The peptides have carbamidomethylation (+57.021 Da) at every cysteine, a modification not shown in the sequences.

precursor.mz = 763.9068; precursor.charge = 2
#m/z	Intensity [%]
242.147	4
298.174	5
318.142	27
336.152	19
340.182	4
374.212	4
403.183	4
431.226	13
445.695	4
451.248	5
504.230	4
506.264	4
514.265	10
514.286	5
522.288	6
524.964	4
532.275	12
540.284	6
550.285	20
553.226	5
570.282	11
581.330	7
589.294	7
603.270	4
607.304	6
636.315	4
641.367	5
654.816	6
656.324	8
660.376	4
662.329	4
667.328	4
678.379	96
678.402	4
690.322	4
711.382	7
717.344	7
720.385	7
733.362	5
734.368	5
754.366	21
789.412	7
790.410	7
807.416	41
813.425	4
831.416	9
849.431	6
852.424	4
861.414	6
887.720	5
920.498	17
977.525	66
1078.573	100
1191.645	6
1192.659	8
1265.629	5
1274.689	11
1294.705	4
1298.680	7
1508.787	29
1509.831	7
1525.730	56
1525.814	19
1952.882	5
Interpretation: SFTITGLEPGTIYK (confident)
Modified residues: none
Chemical formula: C71H111N15O22
Calculated monoisotopic mass: 1525.8028 Da
Mass error: -2.5 ppm
Share of listed intensity explained: 62%
Cleavages seen: 7 of 13
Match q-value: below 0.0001
Precursor neutral mass: 1525.799 Da
Order not fixed by the main ion series: S1-T3, G10-K14
Annotated peaks: 318.142: b3-H2O, 336.152: b3, 340.182: int LEP, 431.226: b4-H2O, 522.288: a5, 532.275: b5-H2O, 550.285: b5, 581.330: y5, 589.294: b6-H2O, 607.304: b6, 660.376: y6-H2O, 678.379: y6, 711.382: y13-H2O²⁺, 720.385: b7, 789.412: y7-H2O, 790.410: y7-NH3, 807.416: y7, 831.416: b8-H2O, 849.431: b8, 920.498: y8, 977.525: y9, 1078.573: y10, 1191.645: y11, 1274.689: y12-H2O

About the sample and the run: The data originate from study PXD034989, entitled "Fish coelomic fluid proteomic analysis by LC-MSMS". The sample was digested using trypsin. The instrument in this experiment was timsTOF Pro.